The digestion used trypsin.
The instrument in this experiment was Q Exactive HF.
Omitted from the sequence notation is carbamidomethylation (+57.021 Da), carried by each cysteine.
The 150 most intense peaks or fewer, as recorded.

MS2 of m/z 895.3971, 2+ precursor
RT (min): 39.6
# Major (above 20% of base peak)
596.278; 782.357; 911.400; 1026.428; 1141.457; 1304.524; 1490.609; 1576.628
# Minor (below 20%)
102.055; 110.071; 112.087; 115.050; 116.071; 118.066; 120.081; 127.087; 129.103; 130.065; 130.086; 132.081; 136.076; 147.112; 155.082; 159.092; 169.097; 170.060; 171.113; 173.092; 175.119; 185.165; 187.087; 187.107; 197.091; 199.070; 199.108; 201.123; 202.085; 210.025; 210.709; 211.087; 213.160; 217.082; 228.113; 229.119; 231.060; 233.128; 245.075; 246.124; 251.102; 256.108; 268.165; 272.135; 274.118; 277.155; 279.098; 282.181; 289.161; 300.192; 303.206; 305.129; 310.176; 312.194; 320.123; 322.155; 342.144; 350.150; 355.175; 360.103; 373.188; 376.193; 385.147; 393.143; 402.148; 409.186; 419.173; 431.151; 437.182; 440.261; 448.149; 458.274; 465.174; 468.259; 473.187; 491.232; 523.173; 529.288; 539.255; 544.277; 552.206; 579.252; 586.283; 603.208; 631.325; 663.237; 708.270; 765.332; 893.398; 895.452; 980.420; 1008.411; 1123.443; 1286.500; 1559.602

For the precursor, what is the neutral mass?
Take the m/z, subtract 1.00728, multiply what remains by 2, and you get 1788.780 Da.

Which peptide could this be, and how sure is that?
- LVSWYDN[Deamidated]EWGYSNR, 0.99

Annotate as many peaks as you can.
102.055  imm(E)
112.087  imm(R-NH3)
136.076  imm(Y)
159.092  imm(W)
169.097  internal-VS-H2O
175.119  y1
185.165  a2
187.107  internal-VS
213.160  b2
217.082  internal-N[Deamidated]E-CO
231.060  internal-DN[Deamidated]
245.075  internal-N[Deamidated]E
246.124  internal-SW-CO
251.102  internal-YS
256.108  internal-SW-H2O
272.135  y2-NH3
274.118  internal-SW
279.098  internal-YD
282.181  b3-H2O
289.161  y2
300.192  b3
322.155  internal-WY-CO
350.150  internal-WY
355.175  internal-VSW-H2O
360.103  internal-DN[Deamidated]E
373.188  internal-VSW
376.193  y3
419.173  internal-SWY-H2O
437.182  internal-SWY
465.174  internal-WYD
468.259  b4-H2O
539.255  y4
552.206  internal-SWYD
579.252  y5-NH3
596.278  y5
631.325  b5-H2O
765.332  y6-NH3
782.357  y6
893.398  y7-H2O
911.400  y7
1026.428  y8
1123.443  y9-H2O
1141.457  y9
1286.500  y10-H2O
1304.524  y10
1490.609  y11
1559.602  y12-H2O

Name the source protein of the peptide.
Glyceraldehyde-3-phosphate dehydrogenase (PPAR00522_LOCUS9514, A0A7S0V1G1, Polytomella parva), residues 338 to 351 (other genes whose proteins hold it: 2).